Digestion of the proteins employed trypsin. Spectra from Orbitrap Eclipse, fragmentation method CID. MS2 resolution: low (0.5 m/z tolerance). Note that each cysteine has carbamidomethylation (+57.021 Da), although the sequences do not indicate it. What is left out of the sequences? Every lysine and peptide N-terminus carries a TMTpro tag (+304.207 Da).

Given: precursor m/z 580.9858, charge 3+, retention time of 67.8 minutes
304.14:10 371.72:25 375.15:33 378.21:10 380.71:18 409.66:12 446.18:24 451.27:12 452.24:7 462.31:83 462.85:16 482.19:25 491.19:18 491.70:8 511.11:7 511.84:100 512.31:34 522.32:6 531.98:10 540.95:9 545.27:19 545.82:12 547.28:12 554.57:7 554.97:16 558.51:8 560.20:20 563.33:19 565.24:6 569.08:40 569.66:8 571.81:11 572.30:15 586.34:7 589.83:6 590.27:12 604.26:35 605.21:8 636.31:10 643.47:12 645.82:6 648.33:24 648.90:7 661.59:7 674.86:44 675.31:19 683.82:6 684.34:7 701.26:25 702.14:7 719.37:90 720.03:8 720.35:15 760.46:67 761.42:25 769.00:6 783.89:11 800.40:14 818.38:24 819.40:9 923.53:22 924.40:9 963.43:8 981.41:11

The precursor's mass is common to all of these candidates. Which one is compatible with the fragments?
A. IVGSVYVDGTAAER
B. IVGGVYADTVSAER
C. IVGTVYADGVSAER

A, which is IVGSVYVDGTAAER.

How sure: 99%
What each peak is:
y2	304.14
y3	375.15
y8++	409.66
y4	446.18
b6++	462.31
y9++	491.19
b7++	511.84
y10++	540.95
y5	547.28
b8++	569.08
y6-H2O	586.34
y6	604.26
y6 isotope	605.21
b10++	648.33
b11-H2O++	674.86
b11++	683.82
y7 or b12++	719.37
b5	760.46
b5 isotope	761.42
b13++	783.89
y8-H2O	800.40
y8	818.38
y8 isotope	819.40
b6	923.53
b6 isotope	924.40
y9-H2O	963.43
y9	981.41